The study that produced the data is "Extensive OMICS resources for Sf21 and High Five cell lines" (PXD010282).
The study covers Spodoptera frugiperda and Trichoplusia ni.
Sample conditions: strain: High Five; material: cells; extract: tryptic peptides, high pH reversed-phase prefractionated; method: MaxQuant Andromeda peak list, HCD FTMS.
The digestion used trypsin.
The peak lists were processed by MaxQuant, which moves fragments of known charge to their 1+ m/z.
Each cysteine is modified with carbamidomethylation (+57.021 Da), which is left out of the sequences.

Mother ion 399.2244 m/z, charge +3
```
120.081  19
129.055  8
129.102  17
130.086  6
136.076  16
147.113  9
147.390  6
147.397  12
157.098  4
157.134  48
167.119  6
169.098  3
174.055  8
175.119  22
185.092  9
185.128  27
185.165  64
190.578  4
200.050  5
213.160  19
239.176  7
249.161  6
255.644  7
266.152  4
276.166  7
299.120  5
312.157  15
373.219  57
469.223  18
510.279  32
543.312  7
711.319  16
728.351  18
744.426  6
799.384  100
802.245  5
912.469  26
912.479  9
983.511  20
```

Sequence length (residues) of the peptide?
10 residues in total.

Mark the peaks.
175.119 y1, 276.166 y2, 373.219 y3, 510.279 y4, 255.644 y4++, 728.351 y5, 799.384 y6, 912.469 y7, 983.511 y8, 213.160 b2, 711.319 y5-NH3, 185.165 a2, 157.134 LA-CO internal, 185.128 LA internal

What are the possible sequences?
VLALAW[Dioxidation]HPTR
Conf.: fairly confident, 90%
Other contenders: none found

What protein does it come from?
Gem-associated protein 5-like (LOC113507272, A0A7E5WYK4, Trichoplusia ni), residues 579 to 588.

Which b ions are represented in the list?
b2.